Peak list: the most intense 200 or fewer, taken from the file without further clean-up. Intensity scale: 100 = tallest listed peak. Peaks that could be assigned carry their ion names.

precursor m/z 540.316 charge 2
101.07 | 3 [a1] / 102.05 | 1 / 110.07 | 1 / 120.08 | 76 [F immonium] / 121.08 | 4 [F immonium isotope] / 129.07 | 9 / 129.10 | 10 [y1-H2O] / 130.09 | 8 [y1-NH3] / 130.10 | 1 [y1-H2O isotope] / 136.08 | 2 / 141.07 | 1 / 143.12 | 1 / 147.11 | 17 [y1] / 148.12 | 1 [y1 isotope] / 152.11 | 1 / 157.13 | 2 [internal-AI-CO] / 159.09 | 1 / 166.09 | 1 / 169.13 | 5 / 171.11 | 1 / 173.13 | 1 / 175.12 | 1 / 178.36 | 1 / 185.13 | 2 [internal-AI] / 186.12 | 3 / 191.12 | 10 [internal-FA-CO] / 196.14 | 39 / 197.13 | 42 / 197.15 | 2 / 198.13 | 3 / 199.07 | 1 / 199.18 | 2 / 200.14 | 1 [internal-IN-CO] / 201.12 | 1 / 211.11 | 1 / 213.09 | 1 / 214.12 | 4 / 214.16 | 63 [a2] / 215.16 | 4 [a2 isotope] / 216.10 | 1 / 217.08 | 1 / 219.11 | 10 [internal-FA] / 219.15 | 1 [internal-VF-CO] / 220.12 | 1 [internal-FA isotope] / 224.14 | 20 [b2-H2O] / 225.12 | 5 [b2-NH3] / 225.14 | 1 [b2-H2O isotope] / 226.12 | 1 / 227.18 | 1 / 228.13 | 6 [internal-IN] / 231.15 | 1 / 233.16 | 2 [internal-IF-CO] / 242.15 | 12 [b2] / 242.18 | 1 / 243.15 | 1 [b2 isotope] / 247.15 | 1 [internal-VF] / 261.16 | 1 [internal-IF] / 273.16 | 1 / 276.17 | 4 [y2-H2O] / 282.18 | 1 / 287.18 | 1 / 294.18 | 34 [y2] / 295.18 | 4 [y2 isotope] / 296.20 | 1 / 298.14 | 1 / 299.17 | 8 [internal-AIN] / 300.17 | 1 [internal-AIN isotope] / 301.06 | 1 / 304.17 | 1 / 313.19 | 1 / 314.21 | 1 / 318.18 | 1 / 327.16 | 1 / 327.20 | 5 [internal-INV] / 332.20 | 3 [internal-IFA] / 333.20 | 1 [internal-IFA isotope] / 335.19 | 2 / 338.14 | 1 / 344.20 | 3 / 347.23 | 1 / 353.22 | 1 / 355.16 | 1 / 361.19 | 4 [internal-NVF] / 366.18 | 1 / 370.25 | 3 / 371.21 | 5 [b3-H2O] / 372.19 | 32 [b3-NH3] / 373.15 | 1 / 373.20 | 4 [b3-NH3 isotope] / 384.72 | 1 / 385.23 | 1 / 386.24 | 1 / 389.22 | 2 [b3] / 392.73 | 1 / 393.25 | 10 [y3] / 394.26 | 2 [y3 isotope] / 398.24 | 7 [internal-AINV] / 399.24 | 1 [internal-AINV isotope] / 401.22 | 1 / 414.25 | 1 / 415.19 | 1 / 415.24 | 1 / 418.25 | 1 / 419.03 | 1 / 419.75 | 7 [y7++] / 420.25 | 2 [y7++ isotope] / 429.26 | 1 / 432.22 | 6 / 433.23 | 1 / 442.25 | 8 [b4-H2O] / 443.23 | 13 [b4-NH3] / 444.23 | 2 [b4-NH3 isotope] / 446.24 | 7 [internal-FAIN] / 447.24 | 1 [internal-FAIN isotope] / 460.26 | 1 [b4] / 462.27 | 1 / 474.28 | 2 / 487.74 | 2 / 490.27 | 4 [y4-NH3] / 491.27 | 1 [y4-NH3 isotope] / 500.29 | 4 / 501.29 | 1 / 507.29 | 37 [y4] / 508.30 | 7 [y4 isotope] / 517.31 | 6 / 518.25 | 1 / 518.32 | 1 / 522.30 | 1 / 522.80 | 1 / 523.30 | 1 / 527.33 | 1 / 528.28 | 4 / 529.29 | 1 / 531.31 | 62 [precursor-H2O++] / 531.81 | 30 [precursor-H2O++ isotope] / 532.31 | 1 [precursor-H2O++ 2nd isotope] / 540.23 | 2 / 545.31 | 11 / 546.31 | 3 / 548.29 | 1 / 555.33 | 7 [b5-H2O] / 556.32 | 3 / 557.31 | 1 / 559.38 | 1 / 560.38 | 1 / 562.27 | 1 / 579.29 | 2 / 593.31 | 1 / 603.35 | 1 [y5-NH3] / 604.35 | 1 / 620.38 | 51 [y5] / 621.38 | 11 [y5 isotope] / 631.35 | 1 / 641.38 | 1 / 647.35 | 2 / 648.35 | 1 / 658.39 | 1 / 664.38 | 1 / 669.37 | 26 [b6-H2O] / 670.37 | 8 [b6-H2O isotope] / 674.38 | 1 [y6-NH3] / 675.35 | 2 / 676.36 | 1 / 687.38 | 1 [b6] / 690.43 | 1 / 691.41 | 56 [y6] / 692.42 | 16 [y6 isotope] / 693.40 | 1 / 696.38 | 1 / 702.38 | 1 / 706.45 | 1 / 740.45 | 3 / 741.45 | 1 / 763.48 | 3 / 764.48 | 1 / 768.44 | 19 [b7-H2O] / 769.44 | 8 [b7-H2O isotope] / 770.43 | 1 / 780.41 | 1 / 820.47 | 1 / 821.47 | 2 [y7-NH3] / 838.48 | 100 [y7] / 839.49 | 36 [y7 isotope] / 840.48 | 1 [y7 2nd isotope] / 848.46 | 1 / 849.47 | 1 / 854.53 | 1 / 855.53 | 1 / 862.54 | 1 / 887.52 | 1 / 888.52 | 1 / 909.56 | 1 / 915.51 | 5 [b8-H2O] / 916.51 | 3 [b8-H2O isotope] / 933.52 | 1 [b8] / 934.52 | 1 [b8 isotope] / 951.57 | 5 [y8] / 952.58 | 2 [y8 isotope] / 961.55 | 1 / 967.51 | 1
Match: QIFAINVFK [very strong]
Modifications: none | Molecular formula: C53H82N12O12 | Calculated mass: 1078.6175 Da | Matched intensity: 79% | Species: Vibrio cholerae | Observed mass: 1078.617 Da | Order not fixed by the main ion series: none

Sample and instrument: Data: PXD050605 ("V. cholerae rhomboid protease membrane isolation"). Source organism: Vibrio cholerae O1 biovar El Tor str. N16961. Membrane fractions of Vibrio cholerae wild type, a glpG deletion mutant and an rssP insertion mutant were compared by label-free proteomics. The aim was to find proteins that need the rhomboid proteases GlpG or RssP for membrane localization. The sample: strain: N16961; material: membrane fraction; fraction: gel band 10. The enzyme used for digestion was trypsin. Spectra were acquired on Orbitrap Fusion Lumos.